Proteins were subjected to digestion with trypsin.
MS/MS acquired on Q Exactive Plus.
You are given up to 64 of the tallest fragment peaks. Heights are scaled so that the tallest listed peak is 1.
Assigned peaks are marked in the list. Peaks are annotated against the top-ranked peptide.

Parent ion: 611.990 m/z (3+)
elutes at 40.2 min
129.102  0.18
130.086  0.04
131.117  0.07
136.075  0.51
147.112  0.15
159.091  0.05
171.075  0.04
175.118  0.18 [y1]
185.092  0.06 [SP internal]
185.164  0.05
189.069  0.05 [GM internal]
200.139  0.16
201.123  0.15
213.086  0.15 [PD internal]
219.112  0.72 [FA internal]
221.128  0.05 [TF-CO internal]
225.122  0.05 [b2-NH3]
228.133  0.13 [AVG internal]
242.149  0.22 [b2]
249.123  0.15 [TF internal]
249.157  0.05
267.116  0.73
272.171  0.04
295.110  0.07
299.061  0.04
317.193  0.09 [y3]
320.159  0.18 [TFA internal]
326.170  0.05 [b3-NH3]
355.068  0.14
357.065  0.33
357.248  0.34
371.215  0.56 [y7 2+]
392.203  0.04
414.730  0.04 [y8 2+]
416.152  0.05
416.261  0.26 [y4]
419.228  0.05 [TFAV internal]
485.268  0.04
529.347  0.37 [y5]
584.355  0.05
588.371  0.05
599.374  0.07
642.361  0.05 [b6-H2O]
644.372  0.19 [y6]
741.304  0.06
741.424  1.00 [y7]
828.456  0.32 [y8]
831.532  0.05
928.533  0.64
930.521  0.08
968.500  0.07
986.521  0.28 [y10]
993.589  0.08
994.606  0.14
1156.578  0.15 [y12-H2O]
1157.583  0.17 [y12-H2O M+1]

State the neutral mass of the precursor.
Computed: 1832.948 Da. Method: (m/z − 1.00728) × 3.

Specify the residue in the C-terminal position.
The residue is arginine (R).

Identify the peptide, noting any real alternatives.
IQTFAVGMGTSPDIVAAR
Confidence: 0.99

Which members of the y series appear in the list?
y1, y3, y4, y5, y6, y7, y8 and y10.